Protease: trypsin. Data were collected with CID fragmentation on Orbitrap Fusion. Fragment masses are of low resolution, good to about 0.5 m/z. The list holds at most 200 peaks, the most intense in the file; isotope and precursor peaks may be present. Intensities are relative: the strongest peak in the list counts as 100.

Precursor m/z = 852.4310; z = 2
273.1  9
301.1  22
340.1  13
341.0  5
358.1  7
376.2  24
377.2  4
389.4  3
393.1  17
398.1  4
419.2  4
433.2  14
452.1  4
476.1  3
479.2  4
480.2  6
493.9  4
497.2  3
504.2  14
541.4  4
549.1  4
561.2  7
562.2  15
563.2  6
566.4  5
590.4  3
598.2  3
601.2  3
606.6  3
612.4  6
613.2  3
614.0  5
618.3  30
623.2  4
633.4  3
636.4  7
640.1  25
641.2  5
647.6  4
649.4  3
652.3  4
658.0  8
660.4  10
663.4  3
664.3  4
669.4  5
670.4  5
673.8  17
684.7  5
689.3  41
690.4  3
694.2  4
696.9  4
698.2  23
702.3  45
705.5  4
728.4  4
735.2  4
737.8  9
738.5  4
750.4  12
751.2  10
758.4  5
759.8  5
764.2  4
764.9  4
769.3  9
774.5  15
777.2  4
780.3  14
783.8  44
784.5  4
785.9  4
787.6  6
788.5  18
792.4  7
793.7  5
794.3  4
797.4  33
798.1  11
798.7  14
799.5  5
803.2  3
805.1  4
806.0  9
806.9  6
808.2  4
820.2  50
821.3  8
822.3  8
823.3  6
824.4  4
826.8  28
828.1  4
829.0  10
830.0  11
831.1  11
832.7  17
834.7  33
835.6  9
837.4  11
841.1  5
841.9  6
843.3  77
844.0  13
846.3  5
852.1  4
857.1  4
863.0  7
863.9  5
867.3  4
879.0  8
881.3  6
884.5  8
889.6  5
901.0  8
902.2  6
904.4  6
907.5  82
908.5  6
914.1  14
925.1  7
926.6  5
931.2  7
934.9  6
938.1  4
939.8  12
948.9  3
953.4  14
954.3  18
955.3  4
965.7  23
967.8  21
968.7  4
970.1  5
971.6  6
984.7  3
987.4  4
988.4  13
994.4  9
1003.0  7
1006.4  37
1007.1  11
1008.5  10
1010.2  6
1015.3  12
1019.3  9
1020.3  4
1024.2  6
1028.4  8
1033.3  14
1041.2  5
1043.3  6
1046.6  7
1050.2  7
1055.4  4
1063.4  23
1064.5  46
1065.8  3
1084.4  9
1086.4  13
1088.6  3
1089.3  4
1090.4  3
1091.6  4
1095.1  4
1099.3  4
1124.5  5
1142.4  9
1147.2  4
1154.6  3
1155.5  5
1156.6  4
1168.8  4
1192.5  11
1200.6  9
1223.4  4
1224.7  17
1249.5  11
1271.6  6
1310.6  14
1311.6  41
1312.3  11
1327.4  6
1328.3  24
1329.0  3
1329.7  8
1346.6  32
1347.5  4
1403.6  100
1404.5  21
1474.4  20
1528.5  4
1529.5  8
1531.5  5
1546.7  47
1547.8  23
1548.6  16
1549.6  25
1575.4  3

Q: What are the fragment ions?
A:
a2: 273.1
b2: 301.1
b3-H2O: 340.1
b3: 358.1
y1: 376.2
y1 isotope: 377.2
y2: 433.2
y3: 504.2
y4: 618.3
y11²⁺: 673.8
y5: 689.3
y5 isotope: 690.4
b6: 698.2
y12²⁺: 702.3
a7: 769.3
y13²⁺: 783.8
b7: 797.4
y6: 820.2
y6 isotope: 821.3
p-H2O²⁺: 843.3
b8: 884.5
y7: 907.5
y7 isotope: 908.5
y8: 1006.4
b9: 1015.3
b10: 1086.4
y9: 1192.5
b11: 1200.6
y10: 1249.5
b12: 1271.6
b13-H2O: 1310.6
y11: 1346.6
y11 isotope: 1347.5
y12: 1403.6
y12 isotope: 1404.5

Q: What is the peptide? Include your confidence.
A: HYGPGWVSMANAGK[+229.1629] 0.99